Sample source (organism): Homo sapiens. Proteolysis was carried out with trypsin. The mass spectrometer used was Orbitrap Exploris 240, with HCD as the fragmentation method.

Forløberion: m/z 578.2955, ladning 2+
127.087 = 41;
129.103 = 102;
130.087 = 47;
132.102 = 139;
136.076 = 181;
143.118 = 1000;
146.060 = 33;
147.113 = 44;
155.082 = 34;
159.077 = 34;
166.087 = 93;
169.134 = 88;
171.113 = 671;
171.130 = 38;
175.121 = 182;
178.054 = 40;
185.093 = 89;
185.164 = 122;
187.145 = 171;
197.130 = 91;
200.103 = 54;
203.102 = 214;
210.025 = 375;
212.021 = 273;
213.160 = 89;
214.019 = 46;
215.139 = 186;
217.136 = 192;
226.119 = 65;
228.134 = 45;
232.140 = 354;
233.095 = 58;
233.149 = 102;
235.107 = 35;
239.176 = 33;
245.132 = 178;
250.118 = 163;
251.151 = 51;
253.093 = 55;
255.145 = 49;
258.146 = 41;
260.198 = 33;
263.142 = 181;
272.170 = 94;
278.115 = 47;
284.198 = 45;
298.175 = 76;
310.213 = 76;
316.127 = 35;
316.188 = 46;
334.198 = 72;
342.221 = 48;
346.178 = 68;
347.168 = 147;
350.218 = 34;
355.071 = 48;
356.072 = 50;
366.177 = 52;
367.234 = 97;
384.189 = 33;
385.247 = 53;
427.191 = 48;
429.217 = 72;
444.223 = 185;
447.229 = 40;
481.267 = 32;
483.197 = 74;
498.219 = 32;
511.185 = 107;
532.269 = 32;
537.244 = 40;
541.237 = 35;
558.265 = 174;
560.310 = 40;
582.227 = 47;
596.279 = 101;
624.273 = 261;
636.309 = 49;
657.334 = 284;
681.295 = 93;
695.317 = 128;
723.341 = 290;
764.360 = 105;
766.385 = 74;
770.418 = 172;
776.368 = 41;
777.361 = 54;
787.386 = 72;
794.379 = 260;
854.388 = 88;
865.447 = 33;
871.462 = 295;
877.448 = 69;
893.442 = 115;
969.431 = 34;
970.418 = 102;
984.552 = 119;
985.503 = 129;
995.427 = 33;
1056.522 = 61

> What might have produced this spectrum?
VASGNDHLVML, near certain

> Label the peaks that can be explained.
132.102 = y1, 143.118 = a2, 171.113 = b2, 245.132 = y2-H2O, 258.146 = b3, 263.142 = y2, 350.218 = internal HLV, 366.177 = internal DHL, 447.229 = b9++, 681.295 = b7, 766.385 = a8, 776.368 = b8-H2O, 777.361 = b8-NH3, 794.379 = b8, 893.442 = b9, 1056.522 = y10

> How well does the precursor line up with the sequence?
Against the calculated m/z of 578.2950, the error is +0.9 ppm.

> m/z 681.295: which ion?
m/z 681.295 is b7: the first 7 residues (VASGNDH), charge 1+.

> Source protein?
Regulator of chromosome condensation (RCC1, P18754), residues 177 to 187.